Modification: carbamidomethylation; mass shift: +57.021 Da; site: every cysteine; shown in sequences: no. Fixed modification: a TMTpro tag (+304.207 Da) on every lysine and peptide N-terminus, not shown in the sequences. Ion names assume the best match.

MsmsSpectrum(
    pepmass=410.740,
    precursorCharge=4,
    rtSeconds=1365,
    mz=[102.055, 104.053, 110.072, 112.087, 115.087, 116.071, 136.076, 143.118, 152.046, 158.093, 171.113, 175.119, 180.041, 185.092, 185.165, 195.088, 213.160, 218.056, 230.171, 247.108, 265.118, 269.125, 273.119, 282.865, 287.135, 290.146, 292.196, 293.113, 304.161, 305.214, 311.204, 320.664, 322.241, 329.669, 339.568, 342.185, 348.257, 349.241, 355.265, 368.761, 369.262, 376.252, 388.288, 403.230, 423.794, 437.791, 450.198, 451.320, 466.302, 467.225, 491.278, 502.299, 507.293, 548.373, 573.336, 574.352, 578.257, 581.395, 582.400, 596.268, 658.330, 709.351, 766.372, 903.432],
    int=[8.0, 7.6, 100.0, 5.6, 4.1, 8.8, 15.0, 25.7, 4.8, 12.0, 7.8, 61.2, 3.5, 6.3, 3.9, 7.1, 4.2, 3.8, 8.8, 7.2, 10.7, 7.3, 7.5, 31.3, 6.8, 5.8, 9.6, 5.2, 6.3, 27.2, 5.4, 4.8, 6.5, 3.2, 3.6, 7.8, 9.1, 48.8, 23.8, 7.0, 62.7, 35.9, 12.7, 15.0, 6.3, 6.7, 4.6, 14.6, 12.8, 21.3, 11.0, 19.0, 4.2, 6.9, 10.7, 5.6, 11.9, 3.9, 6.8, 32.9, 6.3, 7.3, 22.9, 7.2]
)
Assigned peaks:
175.119 → y1 +R
304.161 → y2 +E
467.225 → y3 +Y
596.268 → y4 +E
709.351 → y5 +I
766.372 → y6 +G
903.432 → y7 +H
369.262 → b1²⁺ +K
437.791 → b2²⁺ +H
292.196 → b2³⁺
466.302 → b3²⁺ +G
311.204 → b3³⁺
158.093 → y1-NH3
287.135 → y2-NH3
450.198 → y3-NH3
578.257 → y4-H2O
143.118 → internal GI-CO
171.113 → internal GI
195.088 → internal HG
265.118 → internal EY-CO
293.113 → internal EY
102.055 → immonium E
110.072 → immonium H
112.087 → immonium R-NH3
136.076 → immonium Y
305.214 → cleaved tag
Peptide matches:
  KHGIEYER	99%
Calculated mass: 1638.9339 Da; Backbone bonds with an ion: 7 of 7; Observed mass: 1638.931 Da

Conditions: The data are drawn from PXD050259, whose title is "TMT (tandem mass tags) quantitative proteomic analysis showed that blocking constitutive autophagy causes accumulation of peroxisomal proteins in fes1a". Sample origin: Arabidopsis thaliana. The sample: material: seedlings; medium: MS solid medium. The sample was digested using trypsin. Run on Q Exactive HF, fragmented with HCD.